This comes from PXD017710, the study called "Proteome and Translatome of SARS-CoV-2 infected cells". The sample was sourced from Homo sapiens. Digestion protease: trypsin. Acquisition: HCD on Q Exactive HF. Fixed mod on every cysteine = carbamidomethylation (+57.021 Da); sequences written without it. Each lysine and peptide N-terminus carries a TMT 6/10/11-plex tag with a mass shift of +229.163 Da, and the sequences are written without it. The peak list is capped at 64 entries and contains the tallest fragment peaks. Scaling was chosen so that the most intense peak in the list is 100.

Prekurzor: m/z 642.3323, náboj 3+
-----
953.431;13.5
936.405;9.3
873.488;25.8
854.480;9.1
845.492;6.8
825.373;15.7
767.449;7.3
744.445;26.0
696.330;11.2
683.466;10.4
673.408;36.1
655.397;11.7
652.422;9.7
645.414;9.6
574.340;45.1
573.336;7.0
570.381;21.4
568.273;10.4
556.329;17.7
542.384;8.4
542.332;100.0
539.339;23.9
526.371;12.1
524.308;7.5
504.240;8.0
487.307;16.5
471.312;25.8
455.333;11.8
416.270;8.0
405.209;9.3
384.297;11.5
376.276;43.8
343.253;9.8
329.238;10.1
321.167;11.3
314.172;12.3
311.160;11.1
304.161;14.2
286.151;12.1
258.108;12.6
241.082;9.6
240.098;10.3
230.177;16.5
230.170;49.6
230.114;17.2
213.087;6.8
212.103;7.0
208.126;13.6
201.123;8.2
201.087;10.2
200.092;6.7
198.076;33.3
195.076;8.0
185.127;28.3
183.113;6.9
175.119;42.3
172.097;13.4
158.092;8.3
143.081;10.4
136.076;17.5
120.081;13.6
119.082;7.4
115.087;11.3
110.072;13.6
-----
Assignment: VSASVAEVQEQYTER (confident)
Modifications: only the fixed ones | Chemical formula: C79[13C]4H134N21[15N]O30 | Monoisotopic mass: 1923.9741 Da | Share of listed intensity explained: 40% | Taxon: Homo sapiens | Measured neutral mass: 1923.975 Da
Fragment ions: 230.170 (cleaved tag), 574.340 (b4), 175.119 (y1), 673.408 (b5), 744.445 (b6), 873.488 (b7), 556.329 (b4-H2O), 136.076 (Imm-Y), 487.307 (b3), 825.373 (y6), 304.161 (y2), 953.431 (y7), 286.151 (y2-H2O), 655.397 (b5-H2O), 696.330 (y5), 568.273 (y4), 329.238 (b1), 645.414 (a5), 405.209 (y3), 936.405 (y7-NH3), 158.092 (y1-NH3), 416.270 (b2), 845.492 (a7)